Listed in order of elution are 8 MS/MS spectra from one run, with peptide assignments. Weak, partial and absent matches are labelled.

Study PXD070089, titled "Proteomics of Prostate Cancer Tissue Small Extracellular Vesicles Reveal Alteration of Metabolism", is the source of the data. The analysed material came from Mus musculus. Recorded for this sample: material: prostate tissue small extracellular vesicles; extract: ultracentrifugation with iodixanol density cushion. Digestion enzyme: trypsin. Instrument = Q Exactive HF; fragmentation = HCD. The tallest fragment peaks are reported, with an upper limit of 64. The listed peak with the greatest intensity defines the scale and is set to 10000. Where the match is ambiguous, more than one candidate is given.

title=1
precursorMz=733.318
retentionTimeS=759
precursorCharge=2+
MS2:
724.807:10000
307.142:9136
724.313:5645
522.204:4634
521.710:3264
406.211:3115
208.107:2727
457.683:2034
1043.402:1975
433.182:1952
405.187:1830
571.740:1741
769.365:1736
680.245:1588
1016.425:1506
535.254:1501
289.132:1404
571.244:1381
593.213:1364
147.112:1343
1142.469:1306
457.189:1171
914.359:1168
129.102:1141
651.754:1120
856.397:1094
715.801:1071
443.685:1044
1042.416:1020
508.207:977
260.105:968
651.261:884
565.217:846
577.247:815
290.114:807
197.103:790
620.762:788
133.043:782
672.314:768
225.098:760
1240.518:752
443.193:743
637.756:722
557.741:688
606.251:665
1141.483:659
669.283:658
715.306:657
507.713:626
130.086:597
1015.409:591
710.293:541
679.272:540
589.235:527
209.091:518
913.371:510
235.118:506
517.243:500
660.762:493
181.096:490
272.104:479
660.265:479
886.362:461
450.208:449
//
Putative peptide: QPSHC(cam)SPHEVC(cam)K 99%
Explained intensity: 85%; Source protein: Mucin-2 (Fcgbpl1, E9PVG8); Residues: 807-818; Specificity: one end was not made by the enzyme; Stretches of unproven order: none
Fragment matches:
| m/z | ion |
|---|---|
| 147.112 | y1 |
| 307.142 | y2 |
| 406.211 | y3 |
| 535.254 | y4 |
| 672.314 | y5 |
| 769.365 | y6 |
| 856.397 | y7 |
| 1016.425 | y8 |
| 577.247 | y9++ |
| 1240.518 | y10 |
| 620.762 | y10++ |
| 669.283 | y11++ |
| 450.208 | b4 |
| 660.265 | b11++ |
| 129.102 | y1-H2O |
| 130.086 | y1-NH3 |
| 289.132 | y2-H2O |
| 290.114 | y2-NH3 |
| 517.243 | y4-H2O |
| 208.107 | b2-H2O |
| 209.091 | b2-NH3 |
| 433.182 | b4-NH3 |
| 593.213 | b5-NH3 |
| 680.245 | b6-NH3 |
| 913.371 | b8-H2O |
| 914.359 | b8-NH3 |
| 457.189 | b8-H2O++ |
| 457.683 | b8-NH3++ |
| 1042.416 | b9-H2O |
| 1043.402 | b9-NH3 |
| 521.710 | b9-H2O++ |
| 522.204 | b9-NH3++ |
| 1141.483 | b10-H2O |
| 1142.469 | b10-NH3 |
| 571.244 | b10-H2O++ |
| 571.740 | b10-NH3++ |
| 651.261 | b11-H2O++ |
| 651.754 | b11-NH3++ |
| 724.313 | precursor-H2O++ |
| 724.807 | precursor-NH3++ |
| 197.103 | SH-CO internal |
| 225.098 | SH internal |
| 235.118 | PH internal |
| 260.105 | VC(cam) internal |
| 133.043 | C(cam) immonium |
| 660.762 | b11++ isotope |

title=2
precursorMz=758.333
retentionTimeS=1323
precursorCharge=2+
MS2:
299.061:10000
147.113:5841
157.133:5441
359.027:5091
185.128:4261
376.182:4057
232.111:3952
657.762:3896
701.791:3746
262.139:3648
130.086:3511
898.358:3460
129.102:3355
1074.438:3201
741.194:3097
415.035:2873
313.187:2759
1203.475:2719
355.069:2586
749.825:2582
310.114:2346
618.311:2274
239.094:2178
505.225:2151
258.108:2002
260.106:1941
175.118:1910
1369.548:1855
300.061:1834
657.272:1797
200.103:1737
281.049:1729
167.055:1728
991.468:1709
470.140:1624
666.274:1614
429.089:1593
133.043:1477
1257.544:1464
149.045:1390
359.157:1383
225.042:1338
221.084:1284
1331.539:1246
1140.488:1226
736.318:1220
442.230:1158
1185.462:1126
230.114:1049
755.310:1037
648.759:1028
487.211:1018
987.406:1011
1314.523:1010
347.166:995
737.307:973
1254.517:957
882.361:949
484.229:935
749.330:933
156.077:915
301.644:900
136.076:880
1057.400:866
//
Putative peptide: LAQESTMDIENDK + a sodium ion in place of a proton (+21.982 Da) (site open) 90%
Fragment matches:
| m/z | ion |
|---|---|
| 147.113 | y1 |
| 262.139 | y2 |
| 376.182 | y3 |
| 505.225 | y4 |
| 618.311 | y5 |
| 755.310 | y6 |
| 987.406 | y8 |
| 1074.438 | y9 |
| 1203.475 | y10 |
| 1331.539 | y11 |
| 666.274 | y11++ |
| 701.791 | y12++ |
| 185.128 | b2 |
| 313.187 | b3 |
| 442.230 | b4 |
| 898.358 | b8 |
| 1140.488 | b10 |
| 1254.517 | b11 |
| 1369.548 | b12 |
| 129.102 | y1-H2O |
| 130.086 | y1-NH3 |
| 359.157 | y3-NH3 |
| 487.211 | y4-H2O |
| 737.307 | y6-H2O |
| 1057.400 | y9-NH3 |
| 1185.462 | y10-H2O |
| 1314.523 | y11-NH3 |
| 657.272 | y11-H2O++ |
| 657.762 | y11-NH3++ |
| 157.133 | a2 |
| 749.330 | precursor-H2O++ |
| 749.825 | precursor-NH3++ |
| 200.103 | AQ internal |
| 230.114 | QE-CO internal |
| 258.108 | QE internal |

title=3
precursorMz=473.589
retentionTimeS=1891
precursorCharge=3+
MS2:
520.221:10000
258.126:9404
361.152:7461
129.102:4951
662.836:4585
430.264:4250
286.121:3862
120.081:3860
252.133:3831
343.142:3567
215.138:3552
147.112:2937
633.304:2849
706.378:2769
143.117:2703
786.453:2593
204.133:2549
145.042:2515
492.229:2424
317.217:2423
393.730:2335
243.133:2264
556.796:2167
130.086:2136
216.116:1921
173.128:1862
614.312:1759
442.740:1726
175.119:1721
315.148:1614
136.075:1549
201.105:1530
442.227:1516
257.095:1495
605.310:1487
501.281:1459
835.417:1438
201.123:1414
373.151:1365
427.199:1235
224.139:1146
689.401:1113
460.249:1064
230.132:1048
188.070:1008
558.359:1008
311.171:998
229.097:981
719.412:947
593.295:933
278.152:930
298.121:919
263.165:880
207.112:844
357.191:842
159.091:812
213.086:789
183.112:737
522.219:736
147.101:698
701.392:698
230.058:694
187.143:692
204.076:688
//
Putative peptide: M(ox)VS(-h2o)GFIPMKPSVK 80%
Fragment matches:
| m/z | ion |
|---|---|
| 147.112 | y1 |
| 430.264 | y4 |
| 558.359 | y5 |
| 689.401 | y6 |
| 786.453 | y7 |
| 393.730 | y7++ |
| 373.151 | b4 |
| 520.221 | b5 |
| 633.304 | b6 |
| 129.102 | y1-H2O |
| 130.086 | y1-NH3 |
| 183.112 | b2-CH4SO |
| 229.097 | b2-H2O |
| 252.133 | b3-CH4SO |
| 298.121 | b3-H2O |
| 492.229 | a5 |
| 605.310 | a6 |
| 357.191 | PMK internal |
| 120.081 | F immonium |

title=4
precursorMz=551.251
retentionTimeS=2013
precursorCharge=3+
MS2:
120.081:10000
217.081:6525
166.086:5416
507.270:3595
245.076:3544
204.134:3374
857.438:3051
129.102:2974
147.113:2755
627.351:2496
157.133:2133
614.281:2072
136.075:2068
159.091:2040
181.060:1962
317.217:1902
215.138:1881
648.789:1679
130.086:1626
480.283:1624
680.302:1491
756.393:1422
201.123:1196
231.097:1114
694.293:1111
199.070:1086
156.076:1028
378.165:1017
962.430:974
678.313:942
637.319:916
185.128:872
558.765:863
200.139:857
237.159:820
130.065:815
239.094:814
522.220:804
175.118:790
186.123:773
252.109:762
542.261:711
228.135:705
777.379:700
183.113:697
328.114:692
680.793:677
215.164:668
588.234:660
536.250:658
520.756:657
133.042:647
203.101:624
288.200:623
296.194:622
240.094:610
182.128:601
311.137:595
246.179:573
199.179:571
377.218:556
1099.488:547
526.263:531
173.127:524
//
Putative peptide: ALNHSEYFHQC(cam)VF 70%
Fragment matches:
| m/z | ion |
|---|---|
| 166.086 | y1 |
| 185.128 | b2 |
| 962.430 | b8 |
| 1099.488 | b9 |
| 614.281 | b10++ |
| 694.293 | b11++ |
| 157.133 | a2 |
| 120.081 | F immonium |
| 133.042 | C(cam) immonium |
| 136.075 | Y immonium |

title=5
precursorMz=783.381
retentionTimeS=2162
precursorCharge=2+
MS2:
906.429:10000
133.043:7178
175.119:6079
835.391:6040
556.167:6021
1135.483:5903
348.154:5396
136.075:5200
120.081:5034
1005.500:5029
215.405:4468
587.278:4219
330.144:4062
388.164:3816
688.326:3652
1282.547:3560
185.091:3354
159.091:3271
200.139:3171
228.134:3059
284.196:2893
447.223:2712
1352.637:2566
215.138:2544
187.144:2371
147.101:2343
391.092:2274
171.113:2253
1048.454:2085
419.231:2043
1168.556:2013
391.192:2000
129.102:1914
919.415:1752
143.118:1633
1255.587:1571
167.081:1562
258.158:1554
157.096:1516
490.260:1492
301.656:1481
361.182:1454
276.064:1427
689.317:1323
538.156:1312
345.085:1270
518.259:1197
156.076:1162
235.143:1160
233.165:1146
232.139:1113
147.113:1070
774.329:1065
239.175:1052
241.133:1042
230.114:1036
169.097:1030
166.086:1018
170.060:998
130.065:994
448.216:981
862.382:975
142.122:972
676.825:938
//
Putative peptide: IGIFSENEE(cam)VTDR 15% or IGIFSENE(cam)EVTDR 15%
Fragment matches, taking the likeliest candidate:
| m/z | ion |
|---|---|
| 175.119 | y1 |
| 391.192 | y3 |
| 490.260 | y4 |
| 919.415 | y7 |
| 1048.454 | y8 |
| 1135.483 | y9 |
| 1282.547 | y10 |
| 171.113 | b2 |
| 284.196 | b3 |
| 689.317 | y11-H2O++ |
| 143.118 | a2 |
| 120.081 | F immonium |

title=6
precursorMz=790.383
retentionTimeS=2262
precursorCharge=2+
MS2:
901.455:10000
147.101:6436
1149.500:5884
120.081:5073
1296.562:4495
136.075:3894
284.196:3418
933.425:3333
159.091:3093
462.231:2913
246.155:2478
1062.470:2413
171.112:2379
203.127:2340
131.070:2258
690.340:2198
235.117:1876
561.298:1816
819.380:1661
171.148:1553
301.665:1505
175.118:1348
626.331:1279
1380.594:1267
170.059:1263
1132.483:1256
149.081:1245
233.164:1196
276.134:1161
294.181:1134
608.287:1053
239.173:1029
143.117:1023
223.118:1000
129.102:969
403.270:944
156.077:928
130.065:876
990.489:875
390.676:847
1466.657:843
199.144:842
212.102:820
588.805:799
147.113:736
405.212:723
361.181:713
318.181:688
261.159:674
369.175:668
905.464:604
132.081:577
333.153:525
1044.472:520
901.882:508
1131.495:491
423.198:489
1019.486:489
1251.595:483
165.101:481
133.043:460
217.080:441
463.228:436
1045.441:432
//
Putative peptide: IGIFSENEEVTDRA 99%
Explained intensity: 43%; Source protein: Sarcoplasmic/endoplasmic reticulum calcium ATPase 1 (Atp2a1, Q8R429); Residues: 639-652; Specificity: one end was not made by the enzyme; Stretches of unproven order: I1-G2, R13-A14
Fragment matches:
| m/z | ion |
|---|---|
| 246.155 | y2 |
| 361.181 | y3 |
| 462.231 | y4 |
| 561.298 | y5 |
| 690.340 | y6 |
| 819.380 | y7 |
| 933.425 | y8 |
| 1062.470 | y9 |
| 1149.500 | y10 |
| 1296.562 | y11 |
| 171.112 | b2 |
| 284.196 | b3 |
| 1045.441 | y9-NH3 |
| 1131.495 | y10-H2O |
| 1132.483 | y10-NH3 |
| 143.117 | a2 |
| 217.080 | SE internal |
| 233.164 | IF-CO internal |
| 261.159 | IF internal |
| 318.181 | GIF internal |
| 405.212 | GIFS internal |
| 120.081 | F immonium |

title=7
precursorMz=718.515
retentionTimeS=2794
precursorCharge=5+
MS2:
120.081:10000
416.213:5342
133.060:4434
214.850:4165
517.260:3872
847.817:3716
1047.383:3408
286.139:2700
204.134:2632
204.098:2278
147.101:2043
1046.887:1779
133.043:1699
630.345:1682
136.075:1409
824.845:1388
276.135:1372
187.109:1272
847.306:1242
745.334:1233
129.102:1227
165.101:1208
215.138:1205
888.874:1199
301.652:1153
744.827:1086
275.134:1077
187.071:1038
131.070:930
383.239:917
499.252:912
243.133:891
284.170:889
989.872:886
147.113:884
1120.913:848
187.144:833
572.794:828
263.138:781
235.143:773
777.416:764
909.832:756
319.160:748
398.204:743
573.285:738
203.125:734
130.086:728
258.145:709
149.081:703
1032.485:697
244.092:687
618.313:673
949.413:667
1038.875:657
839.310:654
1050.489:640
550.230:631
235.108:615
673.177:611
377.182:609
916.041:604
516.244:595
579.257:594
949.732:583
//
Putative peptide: DGLLDVMVGDNHAAMLC(cam)GAC(cam)GNFDGDRN(deam)NDVHK 30% or DGLLDVMVGDNHAAMLC(cam)GAC(cam)GNFDGDRNN(deam)DVHK 25% or DGLLDVMVGDNHAAMLC(cam)GAC(cam)GN(deam)FDGDRNNDVHK 25%
Source protein: Mucin-2 (Fcgbpl1, E9PVG8); Residues: 2529-2561
Fragment matches, taking the likeliest candidate:
| m/z | ion |
|---|---|
| 147.113 | y1 |
| 284.170 | y2 |
| 383.239 | y3 |
| 744.827 | y13++ |
| 824.845 | y14++ |
| 550.230 | y14+++ |
| 888.874 | y16++ |
| 916.041 | y25+++ |
| 286.139 | b3 |
| 129.102 | y1-H2O |
| 130.086 | y1-NH3 |
| 258.145 | a3 |
| 120.081 | F immonium |
| 133.043 | C(cam) immonium |
| 745.334 | y13++ isotope |

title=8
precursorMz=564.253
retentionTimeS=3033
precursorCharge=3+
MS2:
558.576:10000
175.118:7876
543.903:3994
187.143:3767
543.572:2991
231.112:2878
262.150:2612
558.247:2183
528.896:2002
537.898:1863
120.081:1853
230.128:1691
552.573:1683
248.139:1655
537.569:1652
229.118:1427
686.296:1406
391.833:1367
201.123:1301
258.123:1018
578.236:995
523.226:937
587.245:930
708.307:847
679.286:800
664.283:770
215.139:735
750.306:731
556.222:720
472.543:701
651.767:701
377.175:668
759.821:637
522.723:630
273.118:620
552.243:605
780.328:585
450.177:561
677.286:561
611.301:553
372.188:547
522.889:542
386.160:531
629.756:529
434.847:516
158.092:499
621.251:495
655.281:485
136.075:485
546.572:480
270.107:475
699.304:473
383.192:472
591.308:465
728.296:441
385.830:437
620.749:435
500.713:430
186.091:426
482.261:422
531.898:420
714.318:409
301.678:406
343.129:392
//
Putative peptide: QFLEELLTTQC(cam)DR, carrying a calcium ion in place of two protons (+37.947 Da) at an undetermined site 90%
Fragment matches:
| m/z | ion |
|---|---|
| 175.118 | y1 |
| 450.177 | y3 |
| 578.236 | y4 |
| 679.286 | y5 |
| 780.328 | y6 |
| 587.245 | y9++ |
| 651.767 | y10++ |
| 434.847 | y10+++ |
| 708.307 | y11++ |
| 472.543 | y11+++ |
| 158.092 | y1-NH3 |
| 273.118 | y2-NH3 |
| 699.304 | y11-H2O++ |
| 258.123 | b2-H2O |
| 372.188 | b3-NH3 |
| 248.139 | a2 |
| 558.247 | precursor-H2O+++ |
| 558.576 | precursor-NH3+++ |
| 120.081 | F immonium |